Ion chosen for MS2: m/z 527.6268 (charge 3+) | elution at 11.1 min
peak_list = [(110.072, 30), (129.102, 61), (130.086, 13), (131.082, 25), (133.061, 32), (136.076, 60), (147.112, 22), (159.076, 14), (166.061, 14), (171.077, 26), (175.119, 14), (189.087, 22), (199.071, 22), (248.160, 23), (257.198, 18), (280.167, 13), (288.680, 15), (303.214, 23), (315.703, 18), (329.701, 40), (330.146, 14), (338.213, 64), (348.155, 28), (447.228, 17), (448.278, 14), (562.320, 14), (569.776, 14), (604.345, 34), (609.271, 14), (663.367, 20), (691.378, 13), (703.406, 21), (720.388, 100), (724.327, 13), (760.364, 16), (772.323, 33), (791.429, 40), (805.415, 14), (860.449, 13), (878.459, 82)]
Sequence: KKPSYVSAGTNTVTK
Confidence: high
Molecular formula: C69H117N19O23
Matched intensity: 55%
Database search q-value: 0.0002
Protein match: Large ribosomal subunit protein eL8 (RpL7A, P46223)
Measured neutral mass: 1579.859 Da
Stretches of unproven order: P3-Y5, T12-V13
Matched peaks:
- y1, 147.112
- y2, 248.160
- y4, 448.278
- y5, 562.320
- y6, 663.367
- y7, 720.388
- y8, 791.429
- y9, 878.459
- b2, 257.198
- b2++, 129.102
- b5, 604.345
- y1-NH3, 130.086
- y9-H2O, 860.449
- internal-SA-CO, 131.082
- internal-SA, 159.076
- internal-PSY-H2O, 330.146
- internal-PSY, 348.155
- Imm-Y, 136.076

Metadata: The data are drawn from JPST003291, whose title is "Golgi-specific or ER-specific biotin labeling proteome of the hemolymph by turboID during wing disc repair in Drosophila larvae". The biological material was derived from Drosophila melanogaster. The sample: material: larval hemolymph; genotype: fat body Mgat2-V5-TurboID (Golgi-targeted); treatment: wing disc ablation. Protease for the digest: trypsin. Instrument used: Q Exactive. Fragmentation used: HCD.